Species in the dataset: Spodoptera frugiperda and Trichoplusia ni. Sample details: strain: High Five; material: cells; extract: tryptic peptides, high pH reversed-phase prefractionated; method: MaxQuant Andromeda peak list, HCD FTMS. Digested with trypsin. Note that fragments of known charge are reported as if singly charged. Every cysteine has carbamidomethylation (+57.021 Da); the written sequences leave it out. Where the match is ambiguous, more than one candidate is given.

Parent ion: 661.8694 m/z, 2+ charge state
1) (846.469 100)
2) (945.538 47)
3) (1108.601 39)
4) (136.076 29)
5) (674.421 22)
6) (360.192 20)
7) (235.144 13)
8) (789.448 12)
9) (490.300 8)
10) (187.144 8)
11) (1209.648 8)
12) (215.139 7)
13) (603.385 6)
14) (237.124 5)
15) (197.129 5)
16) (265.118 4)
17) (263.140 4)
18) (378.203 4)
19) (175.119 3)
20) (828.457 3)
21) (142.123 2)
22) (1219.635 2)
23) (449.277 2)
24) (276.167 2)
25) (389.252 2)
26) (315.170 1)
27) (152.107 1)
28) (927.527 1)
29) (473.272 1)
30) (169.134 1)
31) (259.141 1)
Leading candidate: LTYVGDAITLTR (prob. 99%)
Modified residues: none | Chemical formula: C59H99N15O19 | Protein match: Uroporphyrinogen decarboxylase (LOC113508348, A0A7E5X401) | Order not shown by the fragments: none
Matched peaks: 136.076 (Imm-Y), 175.119 (y1), 187.144 (a2), 197.129 (b2-H2O), 215.139 (b2), 235.144 (internal YV-CO), 237.124 (internal TY-CO), 259.141 (y2-NH3), 263.140 (internal YV), 265.118 (internal TY), 276.167 (y2), 360.192 (b3-H2O), 378.203 (b3), 389.252 (y3), 473.272 (y9^2), 490.300 (y4), 603.385 (y5), 674.421 (y6), 789.448 (y7), 828.457 (y8-H2O), 846.469 (y8), 927.527 (y9-H2O), 945.538 (y9), 1108.601 (y10), 1209.648 (y11)